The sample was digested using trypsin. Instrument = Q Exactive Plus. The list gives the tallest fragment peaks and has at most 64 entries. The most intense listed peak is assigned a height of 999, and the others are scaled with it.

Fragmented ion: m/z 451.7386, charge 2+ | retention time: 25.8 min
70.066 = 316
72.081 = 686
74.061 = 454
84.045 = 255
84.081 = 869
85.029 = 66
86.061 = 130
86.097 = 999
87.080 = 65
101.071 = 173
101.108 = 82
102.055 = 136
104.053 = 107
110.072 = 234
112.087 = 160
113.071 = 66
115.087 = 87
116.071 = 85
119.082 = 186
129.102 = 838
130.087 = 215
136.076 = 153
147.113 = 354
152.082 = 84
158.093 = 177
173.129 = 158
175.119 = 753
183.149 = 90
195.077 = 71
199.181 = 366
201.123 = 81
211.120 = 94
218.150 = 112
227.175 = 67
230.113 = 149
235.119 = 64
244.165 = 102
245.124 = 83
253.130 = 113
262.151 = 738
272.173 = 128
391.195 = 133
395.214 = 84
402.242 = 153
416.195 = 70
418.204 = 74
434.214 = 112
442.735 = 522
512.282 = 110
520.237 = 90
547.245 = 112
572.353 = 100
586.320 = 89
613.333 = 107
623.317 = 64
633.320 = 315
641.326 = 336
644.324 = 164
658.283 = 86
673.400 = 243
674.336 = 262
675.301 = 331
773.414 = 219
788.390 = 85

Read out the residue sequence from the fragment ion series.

Precursor neutral mass is 901.463 Da (m/z 451.7386, charge state 2+).

We read the y series from the C-terminus, starting from water plus a proton (19.018):
y1 175.119: +156.101 = R
y2 262.151: +87.032 = S
y3 391.195: +129.044 = E
y4 520.237: +129.042 = E
y5 633.320: +113.083 = L/I
Whole peptide (MH+) minus the last y ion: 269.15 = a gap of unknown composition

b series, N-terminal residue first, counted from a proton (1.007):
b 512.282: +511.275 = a gap of unknown composition
b 641.326: +129.044 = E
MH+ - H2O - last b ion: 243.13 = a gap, perhaps D + K, or R + S

Result: (269.15 Da)LEESR, incomplete where a mass is shown. Leu and Ile weigh the same, so both are written L.

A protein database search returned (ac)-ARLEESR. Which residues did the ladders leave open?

- (ac)-AR: calculated 269.149, observed 269.15
Peptide mass: 901.462 Da (calculated).

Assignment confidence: 0.85
Fragment matches: 84.05 immonium E-H2O; 86.06 a1; 86.10 immonium L/I; 102.06 immonium E; 112.09 immonium R-NH3; 158.09 y1-NH3; 175.12 y1; 245.12 y2-NH3; 253.13 b2-NH3; 262.15 y2; 391.20 y3; 395.21 y6²⁺; 442.74 parent-H2O²⁺; 512.28 b4; 520.24 y4; 613.33 a5; 623.32 b5-H2O; 633.32 y5; 641.33 b5